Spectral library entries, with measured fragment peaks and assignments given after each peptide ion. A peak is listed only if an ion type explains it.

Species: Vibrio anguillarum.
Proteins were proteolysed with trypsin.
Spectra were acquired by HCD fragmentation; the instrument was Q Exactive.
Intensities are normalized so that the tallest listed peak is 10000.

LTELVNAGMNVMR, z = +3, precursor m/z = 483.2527
519.2714  10000 [y4]
175.1191  9937 [y1]
104.0533  9146 [imm(M)]
215.1392  6855 [b2]
707.3333  6382 [y6]
344.1817  6094 [b3]
306.1595  5308 [y2]
650.3118  4216 [y5]
326.1714  4163 [b3-H2O]
187.1442  3887 [a2]
197.1286  3804 [b2-H2O]
405.2281  3484 [y3]
231.0978  3452 [int. TE]
158.0925  3374 [y1-NH3]
214.1187  2747 [int. VN]
289.1330  2515 [y2-NH3]
457.2666  2399 [b4]
502.2443  2368 [y4-NH3]
778.3707  2307 [y7]
243.1340  2286 [int. EL]
186.0874  2024 [int. NA]
186.1240  1937 [int. VN-CO]
185.1649  1669 [int. LV-CO]
102.0554  1545 [imm(E)]
892.4138  1418 [y8]
246.0907  1222 [int. MN]
203.1029  1130 [int. TE-CO]
556.3369  1087 [b5]
213.1598  989 [int. LV]
213.0872  947 [int. TE-H2O]
670.3782  922 [b6]
538.3256  901 [b5-H2O]
303.1121  889 [int. GMN]
429.2697  850 [a4]
439.2549  841 [b4-H2O]
P(correct): 99%